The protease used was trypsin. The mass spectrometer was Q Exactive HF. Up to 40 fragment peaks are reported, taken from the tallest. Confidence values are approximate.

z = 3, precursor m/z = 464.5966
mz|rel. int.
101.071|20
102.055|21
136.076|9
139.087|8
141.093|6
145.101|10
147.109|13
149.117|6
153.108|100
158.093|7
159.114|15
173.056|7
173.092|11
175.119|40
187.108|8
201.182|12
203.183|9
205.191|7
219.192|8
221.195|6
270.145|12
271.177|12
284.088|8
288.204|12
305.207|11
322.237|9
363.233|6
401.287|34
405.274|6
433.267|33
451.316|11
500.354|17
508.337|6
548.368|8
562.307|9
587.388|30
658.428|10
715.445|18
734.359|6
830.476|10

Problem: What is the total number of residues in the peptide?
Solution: 10 residues long.

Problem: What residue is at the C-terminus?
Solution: The residue is arginine (R).

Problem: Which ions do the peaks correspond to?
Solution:
- y1, 175.119
- y3, 401.287
- b1, 433.267
- y5, 587.388
- imm(E), 102.055
- imm(Q), 101.071
- y7, 715.445
- y4, 500.354
- int. SV-CO, 159.114
- y2-NH3, 271.177
- y2, 288.204
- y6, 658.428
- y8, 830.476
- b2, 562.307
- int. SV, 187.108
- y1-NH3, 158.093
- int. N(+0.98)G, 173.056
- a1, 405.274
- b4, 734.359

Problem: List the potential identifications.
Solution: (+304.21)-QEN(+0.98)GASVILR
Certainty: 99%

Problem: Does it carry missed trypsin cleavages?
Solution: No site was missed.

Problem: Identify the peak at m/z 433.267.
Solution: The ion at m/z 433.267 is b1, corresponding to the first residue (Q), charge 1+.

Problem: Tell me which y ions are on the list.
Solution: y1, y2, y3, y4, y5, y6, y7 and y8.